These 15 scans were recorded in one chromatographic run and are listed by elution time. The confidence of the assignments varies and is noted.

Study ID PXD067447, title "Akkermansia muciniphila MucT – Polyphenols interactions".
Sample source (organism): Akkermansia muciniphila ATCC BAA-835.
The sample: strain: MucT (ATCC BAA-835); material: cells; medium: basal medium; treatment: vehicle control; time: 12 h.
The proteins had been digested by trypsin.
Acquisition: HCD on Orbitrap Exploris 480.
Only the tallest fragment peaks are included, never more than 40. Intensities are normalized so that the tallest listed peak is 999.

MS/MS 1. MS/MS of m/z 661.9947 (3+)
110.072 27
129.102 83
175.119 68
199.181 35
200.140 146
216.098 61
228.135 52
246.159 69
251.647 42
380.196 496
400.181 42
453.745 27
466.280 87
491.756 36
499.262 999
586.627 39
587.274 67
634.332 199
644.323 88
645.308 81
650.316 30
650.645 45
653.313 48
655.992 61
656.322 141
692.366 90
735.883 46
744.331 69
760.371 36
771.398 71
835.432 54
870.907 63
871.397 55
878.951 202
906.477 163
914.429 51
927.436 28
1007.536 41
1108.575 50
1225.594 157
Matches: {"LLNRGAGENGAGDGAERNGR": "90%"}
Peak identities: 380.196 = y7 2+ | 1225.594 = b13 | 656.322 = parent-NH3 3+ | 744.331 = y16 2+ | 175.119 = y1 | 587.274 = y12 2+ | 655.992 = parent-H2O 3+ | 251.647 = y4 2+ | 491.756 = b10 2+ | 199.181 = a2 | 927.436 = y19-NH3 2+

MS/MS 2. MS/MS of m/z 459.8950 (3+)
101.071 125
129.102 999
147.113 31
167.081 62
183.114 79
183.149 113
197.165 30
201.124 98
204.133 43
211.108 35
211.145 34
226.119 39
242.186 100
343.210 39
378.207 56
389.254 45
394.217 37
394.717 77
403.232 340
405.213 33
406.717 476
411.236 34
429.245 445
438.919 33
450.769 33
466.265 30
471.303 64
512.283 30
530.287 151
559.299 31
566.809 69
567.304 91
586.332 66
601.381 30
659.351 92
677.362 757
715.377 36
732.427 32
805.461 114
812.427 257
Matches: {"EMDAAQESALGKK": "90%"}
Peak identities: 129.102 = y1-H2O | 101.071 = immonium Q | 732.427 = y7 | 559.299 = y11 2+ | 147.113 = y1 | 466.265 = y9 2+

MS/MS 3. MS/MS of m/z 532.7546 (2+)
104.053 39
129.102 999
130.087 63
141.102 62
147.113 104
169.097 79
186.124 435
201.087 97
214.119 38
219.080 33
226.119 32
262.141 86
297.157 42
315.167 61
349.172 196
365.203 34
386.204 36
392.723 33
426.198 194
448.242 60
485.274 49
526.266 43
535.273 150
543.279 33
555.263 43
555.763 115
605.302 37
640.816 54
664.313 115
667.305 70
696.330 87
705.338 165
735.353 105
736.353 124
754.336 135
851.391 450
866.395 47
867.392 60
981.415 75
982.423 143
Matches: {"NVPSYEEAR": "90%"}
Peak identities: 851.391 = y7 | 186.124 = a2 | 426.198 = y7 2+ | 754.336 = y6 | 667.305 = y5 | 214.119 = b2
Likely co-fragmented peptide: GKEAVKDMAESVSDK, charge 3, m/z 531.93; its peaks: 147.113 = y1 | 262.141 = y2 | 315.167 = b3 | 349.172 = y3 | 386.204 = b4 | 448.242 = y4 | 485.274 = b5 | 535.273 = y5 | 664.313 = y6 | 735.353 = y7 | 866.395 = y8 | 981.415 = y9

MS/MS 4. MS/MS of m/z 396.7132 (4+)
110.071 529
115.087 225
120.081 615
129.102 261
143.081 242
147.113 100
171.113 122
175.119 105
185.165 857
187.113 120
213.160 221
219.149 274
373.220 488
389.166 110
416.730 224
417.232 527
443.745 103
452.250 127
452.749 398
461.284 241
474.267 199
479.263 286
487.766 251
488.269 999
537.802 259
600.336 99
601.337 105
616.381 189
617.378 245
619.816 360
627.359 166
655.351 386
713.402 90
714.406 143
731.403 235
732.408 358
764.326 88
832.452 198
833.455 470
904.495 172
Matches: {"FVVGGPHGDSGLTGRK": "90%"}
Peak identities: 120.081 = immonium F | 110.071 = immonium H | 417.232 = y8 2+ | 833.455 = y8 | 619.816 = y13 2+ | 219.149 = a2 | 129.102 = y1-H2O | 461.284 = y4 | 147.113 = y1

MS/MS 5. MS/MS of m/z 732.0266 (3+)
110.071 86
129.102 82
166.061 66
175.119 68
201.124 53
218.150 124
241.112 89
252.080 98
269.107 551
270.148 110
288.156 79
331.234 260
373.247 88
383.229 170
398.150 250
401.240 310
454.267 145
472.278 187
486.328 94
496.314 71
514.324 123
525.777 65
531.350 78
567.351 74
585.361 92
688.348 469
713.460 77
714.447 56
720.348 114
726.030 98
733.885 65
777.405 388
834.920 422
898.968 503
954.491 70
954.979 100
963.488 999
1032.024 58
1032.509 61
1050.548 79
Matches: {"MHEKDSGSSSYQIARLTQR": "90%"}
Peak identities: 963.488 = y17 2+ | 269.107 = b2 | 898.968 = y16 2+ | 688.348 = y18 3+ | 834.920 = y15 2+ | 777.405 = y14 2+ | 398.150 = b3 | 954.979 = y17-NH3 2+ | 726.030 = parent-H2O 3+ | 241.112 = a2 | 110.071 = immonium H | 954.491 = y17-H2O 2+ | 175.119 = y1 | 733.885 = y13 2+ | 1032.024 = y18 2+

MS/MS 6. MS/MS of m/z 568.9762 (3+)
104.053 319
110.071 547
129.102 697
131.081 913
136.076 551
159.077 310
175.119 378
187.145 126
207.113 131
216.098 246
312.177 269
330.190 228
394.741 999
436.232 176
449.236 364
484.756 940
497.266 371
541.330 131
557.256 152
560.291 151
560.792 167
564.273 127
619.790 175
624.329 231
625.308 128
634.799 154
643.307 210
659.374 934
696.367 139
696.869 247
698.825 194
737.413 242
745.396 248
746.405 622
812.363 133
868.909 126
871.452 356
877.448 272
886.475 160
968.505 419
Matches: {"MNKLHIPPLDEQAAK": "60%", "something unlisted": "40%"}
Peak identities: 484.756 = y9 2+ | 129.102 = y1-H2O | 110.071 = immonium H | 968.505 = y9 | 871.452 = y8 | 104.053 = immonium M | 737.413 = b6 | 624.329 = b5 | 643.307 = y6-H2O | 436.232 = y8 2+
Likely co-fragmented peptide: SAGLAHLTHYCNQMSPLHHR, charge 4, m/z 569.03; its peaks: 159.077 = b2 | 175.119 = y1 | 216.098 = b3 | 312.177 = y2 | 449.236 = y3 | 659.374 = y5 | 746.405 = y6 | 877.448 = y7

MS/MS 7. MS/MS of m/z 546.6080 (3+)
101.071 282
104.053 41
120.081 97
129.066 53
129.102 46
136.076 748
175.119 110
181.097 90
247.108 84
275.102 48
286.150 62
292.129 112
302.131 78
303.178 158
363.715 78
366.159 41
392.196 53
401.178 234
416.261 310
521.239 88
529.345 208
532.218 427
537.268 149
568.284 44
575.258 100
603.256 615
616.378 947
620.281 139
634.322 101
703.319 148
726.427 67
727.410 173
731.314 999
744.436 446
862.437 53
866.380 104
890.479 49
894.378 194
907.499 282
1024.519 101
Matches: {"REDMAQYQSLIQR": "99%"}
Peak identities: 731.314 = b6 | 616.378 = y5 | 136.076 = immonium Y | 603.256 = b5 | 744.436 = y6 | 532.218 = b4 | 416.261 = y3 | 907.499 = y7 | 101.071 = immonium Q | 401.178 = b3 | 529.345 = y4 | 894.378 = b7 | 727.410 = y6-NH3 | 303.178 = y2 | 703.319 = a6 | 292.129 = int QY | 175.119 = y1 | 866.380 = a7 | 575.258 = a5 | 302.131 = b5 2+ | 363.715 = y6-H2O 2+ | 726.427 = y6-H2O | 286.150 = b2 | 890.479 = y7-NH3 | 366.159 = b6 2+ | 104.053 = immonium M

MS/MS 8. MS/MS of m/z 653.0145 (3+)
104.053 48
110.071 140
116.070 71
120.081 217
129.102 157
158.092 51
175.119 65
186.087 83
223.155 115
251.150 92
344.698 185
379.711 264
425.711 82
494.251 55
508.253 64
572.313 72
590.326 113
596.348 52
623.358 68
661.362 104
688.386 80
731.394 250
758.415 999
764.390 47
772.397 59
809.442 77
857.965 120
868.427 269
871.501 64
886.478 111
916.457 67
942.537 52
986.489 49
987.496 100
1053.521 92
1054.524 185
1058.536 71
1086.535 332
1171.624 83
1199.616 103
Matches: {"RNAGPGVSEFAIPAGTSAVR": "90%"}
Peak identities: 758.415 = y8 | 1086.535 = b11 | 868.427 = b9 | 379.711 = y8 2+ | 731.394 = y15 2+ | 120.081 = immonium F | 590.326 = y6 | 661.362 = y7 | 1199.616 = b12 | 1171.624 = a12 | 186.087 = int NA | 425.711 = b9-H2O 2+ | 572.313 = y6-H2O | 1058.536 = a11 | 175.119 = y1 | 871.501 = y9 | 508.253 = b10 2+ | 942.537 = y10 | 158.092 = y1-NH3

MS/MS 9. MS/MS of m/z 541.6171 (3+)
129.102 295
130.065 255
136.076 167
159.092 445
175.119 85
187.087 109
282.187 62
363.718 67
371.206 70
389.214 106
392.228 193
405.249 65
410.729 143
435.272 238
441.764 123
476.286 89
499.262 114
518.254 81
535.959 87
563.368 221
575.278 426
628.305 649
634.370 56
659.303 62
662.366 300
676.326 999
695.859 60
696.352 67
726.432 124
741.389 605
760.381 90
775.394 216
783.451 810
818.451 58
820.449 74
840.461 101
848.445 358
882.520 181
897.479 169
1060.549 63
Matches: {"KYIAWWVTGENQK": "99%"}
Peak identities: 676.326 = y6 | 159.092 = immonium W | 575.278 = y5 | 848.445 = b6 | 662.366 = b5 | 129.102 = y1-H2O | 775.394 = y7 | 136.076 = immonium Y | 389.214 = y3 | 476.286 = b4 | 518.254 = y4 | 820.449 = a6 | 371.206 = y3-H2O | 405.249 = b3 | 659.303 = y6-NH3 | 634.370 = a5
Likely co-fragmented peptide: NRLDELVGYKFIR, charge 3, m/z 541.64; its peaks: 175.119 = y1 | 435.272 = y3 | 499.262 = b4 | 563.368 = y4 | 628.305 = b5 | 726.432 = y5 | 741.389 = b6 | 783.451 = y6 | 840.461 = b7 | 882.520 = y7 | 897.479 = b8 | 1060.549 = b9

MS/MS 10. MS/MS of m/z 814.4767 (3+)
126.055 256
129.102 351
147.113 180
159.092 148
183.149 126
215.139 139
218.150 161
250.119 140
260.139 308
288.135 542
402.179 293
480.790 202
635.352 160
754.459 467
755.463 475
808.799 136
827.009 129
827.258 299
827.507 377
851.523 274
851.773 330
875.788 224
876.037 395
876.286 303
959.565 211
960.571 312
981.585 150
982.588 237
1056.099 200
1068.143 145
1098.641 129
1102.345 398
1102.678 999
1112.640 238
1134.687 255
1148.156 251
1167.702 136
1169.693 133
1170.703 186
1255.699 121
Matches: {"RALLANQACSLILNGRITTTLAK": "60%", "something unlisted": "40%"}
Peak identities: 129.102 = y1-H2O | 960.571 = y9 | 1148.156 = b22 2+ | 1112.640 = b21 2+ | 480.790 = y9 2+ | 1056.099 = b20 2+ | 1170.703 = y11-NH3 | 147.113 = y1 | 218.150 = y2 | 808.799 = parent-NH3 3+ | 1169.693 = y11-H2O | 1098.641 = y21-H2O 2+

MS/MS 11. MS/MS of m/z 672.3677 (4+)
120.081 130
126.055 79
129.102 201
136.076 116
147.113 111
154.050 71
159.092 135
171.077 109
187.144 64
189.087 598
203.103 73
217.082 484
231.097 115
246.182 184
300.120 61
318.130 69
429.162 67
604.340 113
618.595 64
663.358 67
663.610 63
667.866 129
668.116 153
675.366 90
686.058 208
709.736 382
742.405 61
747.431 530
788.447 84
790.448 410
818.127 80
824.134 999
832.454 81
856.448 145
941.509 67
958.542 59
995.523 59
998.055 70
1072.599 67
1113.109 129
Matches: {"SETELAPEERLLRAIFGEKAAEVK": "90%"}
Peak identities: 824.134 = y22 3+ | 189.087 = a2 | 747.431 = y20 3+ | 217.082 = b2 | 790.448 = y21 3+ | 709.736 = y19 3+ | 686.058 = y18 3+ | 129.102 = y1-H2O | 246.182 = y2 | 668.116 = parent-NH3 4+ | 120.081 = immonium F | 667.866 = parent-H2O 4+ | 231.097 = int ET | 147.113 = y1 | 203.103 = int ET-CO | 318.130 = b3 | 429.162 = b4-H2O | 300.120 = b3-H2O

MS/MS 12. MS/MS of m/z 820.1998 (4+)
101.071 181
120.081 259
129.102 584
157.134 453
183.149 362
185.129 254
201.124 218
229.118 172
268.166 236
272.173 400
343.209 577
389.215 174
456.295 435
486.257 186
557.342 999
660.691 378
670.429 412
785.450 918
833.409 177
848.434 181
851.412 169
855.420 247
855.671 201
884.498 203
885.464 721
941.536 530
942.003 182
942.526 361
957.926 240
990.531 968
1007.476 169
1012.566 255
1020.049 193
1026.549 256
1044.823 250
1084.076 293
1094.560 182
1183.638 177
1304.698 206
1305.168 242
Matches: {"AITEALDAKLEEVQAQADKAAVAGVDLTLPAR": "90%"}
Peak identities: 557.342 = y5 | 785.450 = y7 | 343.209 = y3 | 941.536 = y9 | 157.134 = a2 | 456.295 = y4 | 670.429 = y6 | 1084.076 = b21 2+ | 1012.566 = y10 | 185.129 = b2 | 268.166 = b3-H2O | 201.124 = int LD-CO | 1304.698 = b26 2+ | 486.257 = b5 | 101.071 = immonium Q | 229.118 = int LD

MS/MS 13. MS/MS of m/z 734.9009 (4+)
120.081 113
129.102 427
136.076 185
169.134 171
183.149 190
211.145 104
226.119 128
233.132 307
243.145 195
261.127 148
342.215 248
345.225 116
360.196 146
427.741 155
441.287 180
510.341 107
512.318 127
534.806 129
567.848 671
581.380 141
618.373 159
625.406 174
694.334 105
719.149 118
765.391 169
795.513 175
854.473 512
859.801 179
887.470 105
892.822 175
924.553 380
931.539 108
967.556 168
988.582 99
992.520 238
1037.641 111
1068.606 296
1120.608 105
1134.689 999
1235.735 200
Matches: {"M(+15.99)LVNTTDRAPALGYAILKNLAYADGLR": "60%", "something unlisted": "40%"}
Peak identities: 233.132 = a2 | 992.520 = y9 | 136.076 = immonium Y | 859.801 = y24 3+ | 892.822 = y25 3+ | 765.391 = y7 | 261.127 = b2 | 360.196 = b3 | 345.225 = y3 | 1120.608 = y10
Likely co-fragmented peptide: NKVVAINDLTPIETIAHLLK, charge 3, m/z 734.77; its peaks: 243.145 = b2 | 342.215 = b3 | 510.341 = y4 | 512.318 = b5 | 581.380 = y5 | 625.406 = b6 | 795.513 = y7 | 854.473 = b8 | 924.553 = y8 | 967.556 = b9 | 1037.641 = y9 | 1068.606 = b10 | 1134.689 = y10 | 1235.735 = y11

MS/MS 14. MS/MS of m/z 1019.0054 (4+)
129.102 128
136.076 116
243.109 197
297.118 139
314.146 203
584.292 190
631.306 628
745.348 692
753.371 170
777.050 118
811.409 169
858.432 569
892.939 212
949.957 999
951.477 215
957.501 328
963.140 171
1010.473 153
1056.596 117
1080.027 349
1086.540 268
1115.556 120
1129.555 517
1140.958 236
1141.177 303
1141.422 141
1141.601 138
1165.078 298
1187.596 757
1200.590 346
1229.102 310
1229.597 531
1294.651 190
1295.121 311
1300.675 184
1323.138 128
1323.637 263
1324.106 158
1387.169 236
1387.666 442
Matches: {"RQGELLEEYREAFYNPYVAAGMGQITEVINPEETR": "90%"}
Peak identities: 949.957 = b15 2+ | 1187.596 = y10 | 745.348 = y6 | 631.306 = y5 | 858.432 = y7 | 1229.597 = b21 2+ iso1 | 1129.555 = b18 2+ | 1387.666 = b24 2+ iso1 | 1080.027 = b17 2+ | 1200.590 = b20 2+ | 957.501 = y8 | 1229.102 = b21 2+ | 1165.078 = b19 2+ | 1086.540 = y9 | 1323.637 = b23 2+ iso1 | 1387.169 = b24 2+ | 892.939 = b14 2+ | 1300.675 = y11 | 753.371 = b18 3+ | 811.409 = b13 2+ | 1323.138 = b23 2+ | 777.050 = b19 3+ | 136.076 = immonium Y

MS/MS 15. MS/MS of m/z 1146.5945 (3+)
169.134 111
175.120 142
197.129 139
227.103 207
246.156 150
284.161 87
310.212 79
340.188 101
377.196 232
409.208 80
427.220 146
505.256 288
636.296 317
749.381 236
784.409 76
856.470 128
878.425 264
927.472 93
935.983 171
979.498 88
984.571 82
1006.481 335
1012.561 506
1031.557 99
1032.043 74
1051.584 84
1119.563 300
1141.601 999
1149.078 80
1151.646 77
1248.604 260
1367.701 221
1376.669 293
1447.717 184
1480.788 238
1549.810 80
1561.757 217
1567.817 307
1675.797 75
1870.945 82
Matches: {"IVLNREMGVEPEISPVLNAQELQELMQMAR": "99%"}
Peak identities: 1141.601 = b10 | 1012.561 = b9 | 1006.481 = y8 | 636.296 = y5 | 1567.817 = b14 | 1119.563 = y9 | 1376.669 = y11 | 505.256 = y4 | 878.425 = y7 | 1248.604 = y10 | 1480.788 = b13 | 749.381 = y6 | 377.196 = y3 | 1367.701 = b12 | 1561.757 = y13 | 227.103 = int EP | 1447.717 = y12 | 935.983 = y16 2+ | 246.156 = y2 | 427.220 = int PEIS | 175.120 = y1 | 197.129 = int PV | 856.470 = b7 | 169.134 = int PV-CO | 340.188 = int PEI | 1031.557 = b19 2+ | 927.472 = y16-NH3 2+ | 979.498 = y17 2+ | 284.161 = int SPV | 1870.945 = y16 | 984.571 = a9 | 1149.078 = y20 2+ | 1549.810 = b14-H2O | 310.212 = int PVL | 784.409 = b14 2+